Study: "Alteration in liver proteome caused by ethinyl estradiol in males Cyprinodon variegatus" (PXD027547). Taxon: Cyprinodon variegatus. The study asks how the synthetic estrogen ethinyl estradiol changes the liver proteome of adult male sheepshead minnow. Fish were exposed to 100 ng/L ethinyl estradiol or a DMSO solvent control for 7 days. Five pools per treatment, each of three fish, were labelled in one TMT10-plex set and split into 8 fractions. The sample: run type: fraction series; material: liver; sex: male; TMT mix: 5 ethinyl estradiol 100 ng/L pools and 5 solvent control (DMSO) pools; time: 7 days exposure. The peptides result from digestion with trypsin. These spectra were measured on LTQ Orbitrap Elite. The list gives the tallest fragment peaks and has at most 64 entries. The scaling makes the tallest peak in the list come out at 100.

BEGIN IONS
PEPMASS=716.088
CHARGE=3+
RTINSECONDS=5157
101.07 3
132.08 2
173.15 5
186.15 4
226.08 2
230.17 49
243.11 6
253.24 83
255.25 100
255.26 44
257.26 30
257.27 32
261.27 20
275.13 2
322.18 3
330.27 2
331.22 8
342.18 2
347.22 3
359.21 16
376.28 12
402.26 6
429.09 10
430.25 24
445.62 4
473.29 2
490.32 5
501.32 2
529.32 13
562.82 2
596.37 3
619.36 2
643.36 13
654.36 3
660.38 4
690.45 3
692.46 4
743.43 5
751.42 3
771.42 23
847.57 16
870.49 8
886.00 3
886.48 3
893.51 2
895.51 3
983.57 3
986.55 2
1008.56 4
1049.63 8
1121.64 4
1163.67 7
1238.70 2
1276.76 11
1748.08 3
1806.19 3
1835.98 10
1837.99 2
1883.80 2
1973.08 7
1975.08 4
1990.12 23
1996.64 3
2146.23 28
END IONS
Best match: [TMT6plex]-EAVNQVLNSDK[TMT6plex]NK[TMT6plex] - high
Modified residues: a TMT 6/10/11-plex tag on the N-terminus, a TMT 6/10/11-plex tag on K11 and a TMT 6/10/11-plex tag on K13
Explained intensity: 37%
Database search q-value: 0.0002
From protein: Receptor expression-enhancing protein (A0A3Q2EC91)
Organism: Cyprinodon variegatus
Observed mass: 2145.242 Da
Peaks accounted for: 376.28 [y1], 490.32 [y2], 847.57 [y3], 1049.63 [y5], 1163.67 [y6], 1276.76 [y7], 359.21 [b1], 430.25 [b2], 529.32 [b3], 643.36 [b4], 771.42 [b5], 870.49 [b6], 983.57 [b7], 473.29 [y2-NH3], 331.22 [a1], 402.26 [a2], 501.32 [a3], 743.43 [a5], 2146.23 [precursor], 342.18 [VNQ internal], 101.07 [immonium Q], 230.17 [whole tag]